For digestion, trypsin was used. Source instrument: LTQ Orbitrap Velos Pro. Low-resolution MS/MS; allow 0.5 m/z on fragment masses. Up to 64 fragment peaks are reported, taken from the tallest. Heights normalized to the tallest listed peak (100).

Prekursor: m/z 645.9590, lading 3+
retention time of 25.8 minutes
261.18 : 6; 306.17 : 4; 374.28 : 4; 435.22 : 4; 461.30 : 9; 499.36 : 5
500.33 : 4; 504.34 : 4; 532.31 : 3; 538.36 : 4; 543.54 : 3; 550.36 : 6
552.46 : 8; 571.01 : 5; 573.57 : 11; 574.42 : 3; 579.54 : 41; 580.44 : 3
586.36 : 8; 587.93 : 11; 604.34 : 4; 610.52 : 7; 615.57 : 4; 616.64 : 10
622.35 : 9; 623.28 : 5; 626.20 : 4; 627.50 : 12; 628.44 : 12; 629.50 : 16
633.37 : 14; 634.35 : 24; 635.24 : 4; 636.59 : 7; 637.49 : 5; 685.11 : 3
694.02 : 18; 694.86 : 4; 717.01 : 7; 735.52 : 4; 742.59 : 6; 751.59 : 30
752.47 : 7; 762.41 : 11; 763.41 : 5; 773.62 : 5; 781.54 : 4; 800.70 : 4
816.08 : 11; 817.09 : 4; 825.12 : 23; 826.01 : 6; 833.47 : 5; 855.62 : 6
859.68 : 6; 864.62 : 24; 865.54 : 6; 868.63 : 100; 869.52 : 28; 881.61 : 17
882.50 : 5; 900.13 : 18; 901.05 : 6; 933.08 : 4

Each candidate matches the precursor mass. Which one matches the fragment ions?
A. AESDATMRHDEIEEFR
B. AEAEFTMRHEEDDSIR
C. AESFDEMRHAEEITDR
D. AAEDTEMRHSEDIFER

Chosen: C (AESFDEMRHAEEITDR).

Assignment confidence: firm, 99%
Ions assigned:
504.34,y4+
633.37,y5+
762.41,y6+
833.47,y7+
629.50,y10++
694.02,y11++
751.59,y12++
825.12,y13++
868.63,y14++
579.54,y14+++
933.08,y15++
622.35,y15+++
435.22,b4+
552.46,b9++
587.93,b10++
881.61,b15++
763.41,y6+ isotope